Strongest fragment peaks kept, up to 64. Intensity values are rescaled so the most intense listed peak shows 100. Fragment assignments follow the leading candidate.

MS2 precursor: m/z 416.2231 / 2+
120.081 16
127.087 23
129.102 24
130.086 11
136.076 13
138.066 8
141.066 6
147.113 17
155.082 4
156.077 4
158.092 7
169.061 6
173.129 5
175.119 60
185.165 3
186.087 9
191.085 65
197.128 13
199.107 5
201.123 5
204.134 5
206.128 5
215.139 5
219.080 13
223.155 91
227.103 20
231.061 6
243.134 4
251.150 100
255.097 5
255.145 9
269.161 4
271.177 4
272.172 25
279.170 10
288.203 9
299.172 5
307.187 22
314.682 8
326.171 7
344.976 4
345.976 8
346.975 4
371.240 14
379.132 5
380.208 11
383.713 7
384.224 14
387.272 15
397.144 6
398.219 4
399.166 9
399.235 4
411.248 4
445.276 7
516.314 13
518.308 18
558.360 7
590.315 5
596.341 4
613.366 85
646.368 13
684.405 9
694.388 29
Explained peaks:
* 175.12 = y1 +R
* 288.20 = y2 +I
* 387.27 = y3 +V
* 516.31 = y4 +E
* 613.37 = y5 +P
* 307.19 = y5^2+
* 684.41 = y6 +A
* 219.08 = b2 +M(ox)A
* 158.09 = y1-17
* 271.18 = y2-17
* 596.34 = y5-17
* 155.08 = b2-64
* 191.09 = a2
* 384.22 = precursor-64^2+
* 326.17 = internal PEV
Candidates:
1. M(ox)APEVIR, weak
2. M(ox)APEVLR, weak
The sequence fits with Ile and with Leu.
Observed mass: 830.432 Da

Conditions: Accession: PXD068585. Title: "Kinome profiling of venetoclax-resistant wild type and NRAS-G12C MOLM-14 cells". The sample comes from Homo sapiens. Sample conditions: strain: MOLM-14; material: cells; genotype: NRAS G12C; extract: multiplexed kinase inhibitor bead enrichment. Enzyme: trypsin. Precursors were fragmented using HCD; instrument: Q Exactive HF.